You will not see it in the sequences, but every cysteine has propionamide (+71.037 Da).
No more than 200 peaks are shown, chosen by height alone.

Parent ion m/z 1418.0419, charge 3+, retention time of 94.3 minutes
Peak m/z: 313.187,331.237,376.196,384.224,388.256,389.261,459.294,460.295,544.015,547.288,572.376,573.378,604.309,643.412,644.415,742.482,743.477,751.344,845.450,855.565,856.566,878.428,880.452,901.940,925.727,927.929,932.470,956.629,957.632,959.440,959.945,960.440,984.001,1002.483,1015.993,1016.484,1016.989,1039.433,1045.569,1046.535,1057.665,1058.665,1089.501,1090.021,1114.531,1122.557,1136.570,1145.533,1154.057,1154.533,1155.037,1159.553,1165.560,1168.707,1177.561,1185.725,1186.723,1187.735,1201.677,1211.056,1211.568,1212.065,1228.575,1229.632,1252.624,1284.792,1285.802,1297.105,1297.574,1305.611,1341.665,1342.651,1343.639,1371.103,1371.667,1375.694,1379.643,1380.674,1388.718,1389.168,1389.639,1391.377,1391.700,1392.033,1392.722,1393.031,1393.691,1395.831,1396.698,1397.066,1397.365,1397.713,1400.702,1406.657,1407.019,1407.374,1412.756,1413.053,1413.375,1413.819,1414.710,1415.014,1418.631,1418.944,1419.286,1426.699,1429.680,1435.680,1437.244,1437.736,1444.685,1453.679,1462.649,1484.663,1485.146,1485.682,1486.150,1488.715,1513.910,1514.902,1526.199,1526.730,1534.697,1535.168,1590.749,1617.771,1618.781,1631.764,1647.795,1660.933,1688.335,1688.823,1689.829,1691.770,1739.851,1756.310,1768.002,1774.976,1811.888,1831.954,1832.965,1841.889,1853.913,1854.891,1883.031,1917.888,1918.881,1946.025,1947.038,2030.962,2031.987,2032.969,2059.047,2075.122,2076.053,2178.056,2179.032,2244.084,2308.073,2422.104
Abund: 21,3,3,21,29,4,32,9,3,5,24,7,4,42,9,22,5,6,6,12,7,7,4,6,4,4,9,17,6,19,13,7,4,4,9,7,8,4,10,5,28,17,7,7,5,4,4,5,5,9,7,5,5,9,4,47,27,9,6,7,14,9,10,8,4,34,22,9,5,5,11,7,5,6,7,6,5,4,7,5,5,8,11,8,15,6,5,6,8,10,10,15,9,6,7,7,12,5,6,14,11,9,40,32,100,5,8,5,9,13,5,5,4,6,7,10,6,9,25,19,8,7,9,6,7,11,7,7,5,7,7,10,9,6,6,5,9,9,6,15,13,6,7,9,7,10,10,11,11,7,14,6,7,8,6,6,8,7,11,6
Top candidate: AIQAYGM(ox)KPHDIFEANDLFENGNM(ox)TQVQTTLVALAGLAK
ID confidence: near certain
Mods: oxidation on M7 and oxidation on M24 | Formula: C187H295N49O60S2 | Calculated monoisotopic mass: 4251.0980 Da | Matched intensity: 45% | Protein match: Calponin-3 (CNN3, Q15417) | Species: Homo sapiens | Neutral mass: 4251.104 Da
What each peak is: y3 +LAK = 331.237; y4 +G = 388.256; y5 +A = 459.294; y6 +L = 572.376; y7 +A = 643.412; y8 +V = 742.482; y9 +L = 855.565; y10 +T = 956.629; y11 +T = 1057.665; y12 +Q = 1185.725; y13 +V = 1284.792; y15 +TQ = 1513.910; y16 +M(ox) = 1660.933; y17 +N = 1774.976; y19 +NG = 1946.025; b3 +AIQ = 313.187; b4 +A = 384.224; b5 +Y = 547.288; b6 +G = 604.309; b7 +M(ox) = 751.344; b11 = 1228.575; b12 +I = 1341.665; b13 +F = 1488.715; b14 +E = 1617.771; b16²⁺ +AN = 901.940; b17 +D = 1917.888; b17²⁺ = 959.440; b18 +L = 2030.962; b18²⁺ = 1015.993; b19 +F = 2178.056; b19²⁺ = 1089.501; b20²⁺ +E = 1154.057; b21²⁺ +N = 1211.056; b26²⁺ = 1484.663; y12-NH3 = 1168.707; y14-NH3 = 1395.831; y18-CH4SO = 1768.002; b11-NH3 = 1211.568; b20-NH3²⁺ = 1145.533; y4 isotope = 389.261; y5 isotope = 460.295; y6 isotope = 573.378; y7 isotope = 644.415; y9 isotope = 856.566; y10 isotope = 957.632; b17²⁺ isotope = 959.945; b17²⁺ 2nd isotope = 960.440; y11 isotope = 1058.665; y12 isotope = 1186.723; y12 2nd isotope = 1187.735; y13 isotope = 1285.802; y15 isotope = 1514.902; b14 isotope = 1618.781; b17 isotope = 1918.881; y19 isotope = 1947.038

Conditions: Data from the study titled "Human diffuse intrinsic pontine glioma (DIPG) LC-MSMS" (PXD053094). The sample analysed here came from Homo sapiens. Proteins were subjected to digestion with trypsin. The spectra come from Q Exactive HF, and fragmentation was by HCD.